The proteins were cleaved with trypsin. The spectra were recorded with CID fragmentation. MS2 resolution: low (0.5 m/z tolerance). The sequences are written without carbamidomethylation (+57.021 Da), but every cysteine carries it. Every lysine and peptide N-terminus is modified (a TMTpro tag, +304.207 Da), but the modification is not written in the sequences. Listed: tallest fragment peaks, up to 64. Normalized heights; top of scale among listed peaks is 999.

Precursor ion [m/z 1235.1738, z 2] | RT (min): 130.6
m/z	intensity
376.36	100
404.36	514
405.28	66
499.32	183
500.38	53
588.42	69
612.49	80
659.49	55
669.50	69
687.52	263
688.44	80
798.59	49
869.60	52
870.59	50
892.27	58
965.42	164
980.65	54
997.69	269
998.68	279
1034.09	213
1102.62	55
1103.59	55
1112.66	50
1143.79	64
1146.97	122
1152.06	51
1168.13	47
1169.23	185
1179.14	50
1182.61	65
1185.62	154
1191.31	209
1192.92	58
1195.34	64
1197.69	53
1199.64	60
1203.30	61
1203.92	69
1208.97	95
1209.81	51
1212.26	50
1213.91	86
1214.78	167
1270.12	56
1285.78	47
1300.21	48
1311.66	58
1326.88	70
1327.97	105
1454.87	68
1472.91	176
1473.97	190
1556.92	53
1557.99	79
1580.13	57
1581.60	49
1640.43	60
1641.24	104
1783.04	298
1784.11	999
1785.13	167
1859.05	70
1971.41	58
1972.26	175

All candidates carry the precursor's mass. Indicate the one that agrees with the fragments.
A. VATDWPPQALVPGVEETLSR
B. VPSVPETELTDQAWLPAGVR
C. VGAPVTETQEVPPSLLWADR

VPSVPETELTDQAWLPAGVR (B). Matched b and y ions per candidate: 4 for A, 17 for B and 2 for C.

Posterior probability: 99%
Peak assignments: a1 (376.36); b1 (404.36); b1+i (405.28); y5 (499.32); y5+i (500.38); b3 (588.42); y6 (612.49); a4 (659.49); b4-H2O (669.50); b4 (687.52); b4+i (688.44); y7 (798.59); y8 (869.60); y16^2 (892.27); y9-NH3 (980.65); y9 (997.69); y10 (1112.66); b8 (1143.79); y11 (1213.91); y12 (1326.88); b11-H2O (1454.87); b11 (1472.91); b11+i (1473.97); y14 (1556.92); y16 (1783.04)